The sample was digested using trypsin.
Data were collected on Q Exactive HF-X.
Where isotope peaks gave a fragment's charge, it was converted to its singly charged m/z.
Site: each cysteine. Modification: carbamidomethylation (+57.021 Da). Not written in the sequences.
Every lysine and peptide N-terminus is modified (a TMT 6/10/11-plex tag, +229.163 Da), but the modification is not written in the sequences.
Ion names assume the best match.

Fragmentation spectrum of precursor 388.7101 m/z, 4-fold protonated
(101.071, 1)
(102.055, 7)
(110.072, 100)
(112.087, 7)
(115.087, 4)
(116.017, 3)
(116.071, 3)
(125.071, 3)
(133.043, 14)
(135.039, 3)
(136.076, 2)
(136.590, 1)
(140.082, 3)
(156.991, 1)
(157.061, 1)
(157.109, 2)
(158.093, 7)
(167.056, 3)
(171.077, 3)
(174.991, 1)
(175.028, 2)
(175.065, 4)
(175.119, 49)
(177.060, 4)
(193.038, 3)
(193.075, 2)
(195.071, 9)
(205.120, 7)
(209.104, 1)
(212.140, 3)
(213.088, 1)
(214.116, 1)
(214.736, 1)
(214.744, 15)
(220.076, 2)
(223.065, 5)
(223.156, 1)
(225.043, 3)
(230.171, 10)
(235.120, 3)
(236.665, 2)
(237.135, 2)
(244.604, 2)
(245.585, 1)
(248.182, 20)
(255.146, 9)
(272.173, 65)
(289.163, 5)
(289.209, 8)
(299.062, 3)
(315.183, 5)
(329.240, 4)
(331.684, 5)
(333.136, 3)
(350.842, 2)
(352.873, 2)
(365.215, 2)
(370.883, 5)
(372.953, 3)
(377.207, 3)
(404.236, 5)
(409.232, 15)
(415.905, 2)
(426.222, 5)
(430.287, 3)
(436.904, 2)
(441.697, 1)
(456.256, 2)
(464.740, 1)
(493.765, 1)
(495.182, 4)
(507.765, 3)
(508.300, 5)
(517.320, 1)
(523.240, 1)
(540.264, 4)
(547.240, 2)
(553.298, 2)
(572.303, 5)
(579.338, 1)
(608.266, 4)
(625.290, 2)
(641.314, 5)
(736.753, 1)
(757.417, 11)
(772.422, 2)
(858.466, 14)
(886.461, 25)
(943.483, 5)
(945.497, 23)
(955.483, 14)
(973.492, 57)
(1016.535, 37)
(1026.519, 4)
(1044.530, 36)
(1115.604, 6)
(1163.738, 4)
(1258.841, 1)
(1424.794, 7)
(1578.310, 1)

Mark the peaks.
ion	m/z
immonium Q	101.071
immonium E	102.055
immonium H	110.072
immonium R-NH3	112.087
y2++	136.590
y1-H2O	157.109
y1-NH3	158.093
y1	175.119
y3++	205.120
cleaved tag	230.171
HP internal	235.120
VH internal	237.135
y2-NH3	255.146
y2	272.173
b3++	315.183
y3	409.232
y4	508.300
b8++	572.303
y5	579.338
b4	757.417
a5	858.466
b5	886.461
a6	945.497
b6-H2O	955.483
b6	973.492
a7	1016.535
b7-H2O	1026.519
b7	1044.530

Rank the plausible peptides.
RNEQESAVHPR
Estimated probability: 99%

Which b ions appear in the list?
b3, b4, b5, b6, b7 and b8.